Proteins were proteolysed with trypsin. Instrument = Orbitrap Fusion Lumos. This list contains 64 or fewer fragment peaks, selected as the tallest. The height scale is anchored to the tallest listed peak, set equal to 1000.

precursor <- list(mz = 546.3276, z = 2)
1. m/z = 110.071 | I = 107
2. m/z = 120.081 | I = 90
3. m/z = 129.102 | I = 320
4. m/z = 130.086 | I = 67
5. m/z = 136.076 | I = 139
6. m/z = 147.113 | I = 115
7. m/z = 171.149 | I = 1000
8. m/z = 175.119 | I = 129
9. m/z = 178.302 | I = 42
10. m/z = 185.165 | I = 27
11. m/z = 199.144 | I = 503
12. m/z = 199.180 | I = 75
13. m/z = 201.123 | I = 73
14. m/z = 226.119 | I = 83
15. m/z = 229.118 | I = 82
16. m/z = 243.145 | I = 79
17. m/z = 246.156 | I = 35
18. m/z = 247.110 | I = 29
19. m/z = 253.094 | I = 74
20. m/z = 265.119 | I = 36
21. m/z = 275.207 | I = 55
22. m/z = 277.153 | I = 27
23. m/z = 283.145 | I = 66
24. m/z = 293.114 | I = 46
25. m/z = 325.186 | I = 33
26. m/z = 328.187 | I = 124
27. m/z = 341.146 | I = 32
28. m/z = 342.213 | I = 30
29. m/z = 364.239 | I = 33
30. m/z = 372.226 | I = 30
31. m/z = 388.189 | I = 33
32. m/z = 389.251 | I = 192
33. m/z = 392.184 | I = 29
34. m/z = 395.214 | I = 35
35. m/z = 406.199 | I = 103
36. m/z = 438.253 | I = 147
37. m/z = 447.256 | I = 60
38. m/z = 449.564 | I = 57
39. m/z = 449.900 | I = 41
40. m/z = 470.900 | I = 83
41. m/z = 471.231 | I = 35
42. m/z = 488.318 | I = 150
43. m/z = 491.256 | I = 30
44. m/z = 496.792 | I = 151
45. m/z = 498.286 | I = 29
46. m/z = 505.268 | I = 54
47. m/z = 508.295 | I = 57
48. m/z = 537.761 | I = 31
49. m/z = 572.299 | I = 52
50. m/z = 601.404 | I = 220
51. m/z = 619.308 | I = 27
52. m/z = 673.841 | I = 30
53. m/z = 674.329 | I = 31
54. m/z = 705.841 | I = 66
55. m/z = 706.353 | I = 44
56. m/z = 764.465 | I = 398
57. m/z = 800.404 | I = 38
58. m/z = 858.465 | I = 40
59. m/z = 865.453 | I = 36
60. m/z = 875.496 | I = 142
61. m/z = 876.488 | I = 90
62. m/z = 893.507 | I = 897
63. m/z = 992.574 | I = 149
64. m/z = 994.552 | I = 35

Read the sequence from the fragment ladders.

For the precursor at m/z 546.3276 in charge state 2+, the neutral mass is 1090.641 Da.

y ions read from the C-terminal end; the starting point is water plus a proton (19.018):
y1 147.113: +128.095 = K
y2 275.207: +128.094 = K
y3 389.251: +114.044 = N
y4 488.318: +99.067 = V
y5 601.404: +113.086 = L/I
y6 764.465: +163.061 = Y
y7 893.507: +129.042 = E
y8 992.574: +99.067 = V
Last y -> MH+ (whole peptide): 99.07 = V

The b series goes from the N-terminus, and its starting value is a proton (1.007):
b2 199.144: +198.137 = tentatively V + V
b3 328.187: +129.043 = E

The spectrum matches VVEYLVNKK, whose calculated mass is 1090.639 Da. The mass differences alone cannot distinguish L from I.

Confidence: 99%
Peak identities: y1 147.11, y2 275.21, y3 389.25, y4 488.32, y5 601.40, y6 764.47, y7 893.51, y7++ 447.26, y8 992.57, y8++ 496.79, b2 199.14, b3 328.19, y1-H2O 129.10, y1-NH3 130.09, y3-NH3 372.23, y7-H2O 875.50, y7-NH3 876.49, y7-H2O++ 438.25, a2 171.15, int(VE-CO) 201.12, int(VE) 229.12, int(NK) 243.15, int(EY-CO) 265.12, int(YL) 277.15, int(EY) 293.11, int(VNK) 342.21, int(EYL-H2O) 388.19, int(VEY) 392.18, int(EYL) 406.20, int(VEYL) 505.27, imm(Y) 136.08